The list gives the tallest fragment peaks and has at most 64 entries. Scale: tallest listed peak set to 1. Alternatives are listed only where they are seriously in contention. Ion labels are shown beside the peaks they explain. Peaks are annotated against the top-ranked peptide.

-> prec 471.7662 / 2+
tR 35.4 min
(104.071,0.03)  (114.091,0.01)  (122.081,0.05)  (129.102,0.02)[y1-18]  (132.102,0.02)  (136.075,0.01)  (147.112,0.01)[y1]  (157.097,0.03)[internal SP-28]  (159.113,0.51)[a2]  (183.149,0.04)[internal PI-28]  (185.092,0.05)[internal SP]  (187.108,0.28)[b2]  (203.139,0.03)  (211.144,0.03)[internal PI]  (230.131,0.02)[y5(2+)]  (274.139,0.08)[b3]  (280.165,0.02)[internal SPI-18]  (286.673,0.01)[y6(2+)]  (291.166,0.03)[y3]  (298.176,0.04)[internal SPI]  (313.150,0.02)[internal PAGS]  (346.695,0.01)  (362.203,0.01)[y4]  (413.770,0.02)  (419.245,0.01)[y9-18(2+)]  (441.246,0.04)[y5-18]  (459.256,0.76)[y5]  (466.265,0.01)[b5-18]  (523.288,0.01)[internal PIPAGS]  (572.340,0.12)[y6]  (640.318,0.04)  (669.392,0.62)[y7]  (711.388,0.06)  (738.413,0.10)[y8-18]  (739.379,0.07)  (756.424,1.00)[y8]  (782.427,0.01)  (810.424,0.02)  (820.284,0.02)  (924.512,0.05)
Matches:
1. SVSPIPAGSK 99%
Precursor mass error: -0.4 ppm
Share of listed intensity explained: 90%
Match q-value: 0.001
From protein: Cytoplasmic dynein 1 light intermediate chain 1 (DYNC1LI1, Q9Y6G9)

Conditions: Source species: Homo sapiens. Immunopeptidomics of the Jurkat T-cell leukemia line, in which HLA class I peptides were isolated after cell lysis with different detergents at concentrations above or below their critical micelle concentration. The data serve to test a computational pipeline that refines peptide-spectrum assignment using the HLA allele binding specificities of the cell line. Experimental condition: strain: Jurkat; material: cells; health: T-cell acute lymphoblastic leukemia; treatment: lysis with sodium deoxycholate; dose: 0.25% (w/v); extract: HLA class I immunoprecipitation (W6/32); fraction: pooled odd fractions. Proteolytic digestion was not part of the sample preparation. The instrument was Orbitrap Fusion Lumos.